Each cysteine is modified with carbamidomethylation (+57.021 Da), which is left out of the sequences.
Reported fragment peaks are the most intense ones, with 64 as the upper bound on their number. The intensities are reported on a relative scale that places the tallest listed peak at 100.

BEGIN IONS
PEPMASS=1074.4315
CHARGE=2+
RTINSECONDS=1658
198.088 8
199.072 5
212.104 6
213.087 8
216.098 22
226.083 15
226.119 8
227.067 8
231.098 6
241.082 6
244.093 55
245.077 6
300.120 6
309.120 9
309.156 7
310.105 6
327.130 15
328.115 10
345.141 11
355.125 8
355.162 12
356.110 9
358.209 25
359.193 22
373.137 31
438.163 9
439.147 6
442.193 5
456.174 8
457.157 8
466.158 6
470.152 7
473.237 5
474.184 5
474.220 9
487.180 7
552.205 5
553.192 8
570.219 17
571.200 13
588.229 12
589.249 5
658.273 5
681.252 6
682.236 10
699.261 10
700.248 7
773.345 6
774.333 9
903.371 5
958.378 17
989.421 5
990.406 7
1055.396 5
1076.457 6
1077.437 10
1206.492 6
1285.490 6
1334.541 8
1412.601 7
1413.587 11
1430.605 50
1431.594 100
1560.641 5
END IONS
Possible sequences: {"NEENTEPGAESSENADDPN[Deamidated]K": "fairly confident"}
Formula: C83H126N24O43 | Calculated monoisotopic mass: 2146.8411 Da | Precursor error: +3.4 ppm | Backbone bonds with an ion: 14 of 19 | From protein: Matrin-3 (MATR3, P43243) | Observed mass: 2146.848 Da | Order not shown by the fragments: N1-E2, G8-A9, N14-A15, P18-K20
Peaks accounted for:
213.087: DP internal
216.098: a2+
226.083: b2-H2O+
226.119: PGA internal
227.067: b2-NH3+
231.098: TE internal
244.093: b2+
328.115: DDP internal
345.141: a3+
355.125: b3-H2O+
355.162: EPGA internal
356.110: b3-NH3+
359.193: y3+
373.137: b3+
442.193: NTEP internal
470.152: b4-NH3+
474.184: EENT internal
474.220: y4+
487.180: b4+
570.219: b5-H2O+
571.200: b5-NH3+
588.229: b5+
589.249: y5+
699.261: b6-H2O+
700.248: b6-NH3+
774.333: y7+
903.371: y8+
990.406: y9+
1077.437: y10+
1206.492: y11+
1334.541: y13+
1413.587: y14-H2O+
1431.594: y14+
1560.641: y15+

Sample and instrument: Sample source (organism): Homo sapiens. Conditions of this sample: clinical group: histologically normal; time: fetal; material: brain; extract: basic reversed-phase peptide fractionation; method: basic reversed-phase fractionation, LTQ Orbitrap Elite; fraction: 08. enzyme=trypsin. These are HCD spectra.